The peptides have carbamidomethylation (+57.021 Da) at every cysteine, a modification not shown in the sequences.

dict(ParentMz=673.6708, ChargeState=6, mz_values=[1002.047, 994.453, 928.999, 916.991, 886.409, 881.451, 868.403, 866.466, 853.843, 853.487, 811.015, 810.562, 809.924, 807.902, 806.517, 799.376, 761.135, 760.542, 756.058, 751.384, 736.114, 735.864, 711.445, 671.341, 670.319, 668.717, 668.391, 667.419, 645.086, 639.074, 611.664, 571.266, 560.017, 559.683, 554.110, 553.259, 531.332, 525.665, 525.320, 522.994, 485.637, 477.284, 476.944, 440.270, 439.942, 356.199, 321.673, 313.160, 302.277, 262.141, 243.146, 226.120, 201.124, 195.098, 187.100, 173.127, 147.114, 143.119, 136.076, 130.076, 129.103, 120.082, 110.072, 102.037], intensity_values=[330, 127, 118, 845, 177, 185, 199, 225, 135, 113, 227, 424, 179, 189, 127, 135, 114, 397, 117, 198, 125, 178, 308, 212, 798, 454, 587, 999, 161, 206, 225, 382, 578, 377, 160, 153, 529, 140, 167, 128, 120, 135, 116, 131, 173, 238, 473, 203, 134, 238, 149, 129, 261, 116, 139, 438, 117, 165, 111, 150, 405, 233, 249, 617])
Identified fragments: 147.11 = y_1 | 262.14 = y_2 | 809.92 = y_13++ | 866.47 = y_14++ | 916.99 = y_15++ | 611.66 = y_15+++ | 1002.05 = y_17++ | 571.27 = b_5 | 799.38 = b_7 | 886.41 = b_8 | 129.10 = y_1-H2O | 553.26 = b_5-H2O | 868.40 = b_8-H2O | 110.07 = Imm-H | 120.08 = Imm-F | 136.08 = Imm-Y
Putative peptide: FAHTNVESLVNKYDDDGEGITLFRPSHLTNKFEDK
Match confidence: 0.90
Calculated monoisotopic mass: 4035.9603 Da
Error: +5.2 ppm
Explained intensity: 25%
Bonds covered: 9 of 34
Order taken from the database: F1-N5, V6-E7, L9-E18, G19-I20, F23-E33

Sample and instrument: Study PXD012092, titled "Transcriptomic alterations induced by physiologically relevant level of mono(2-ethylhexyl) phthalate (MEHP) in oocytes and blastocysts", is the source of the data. The sample material stems from Bos taurus. The study tests whether a physiologically relevant residual level of MEHP (20 nM) during in vitro maturation of bovine oocytes alters the oocytes and the blastocysts derived from them. The oocytes were matured with or without MEHP for 22 h, and a feasibility proteomic comparison was made on pools of 200 mature oocytes per group (control and MEHP). Sample details: material: in vitro matured oocytes (pool of 200). Digest: trypsin. Acquisition instrument: Q Exactive.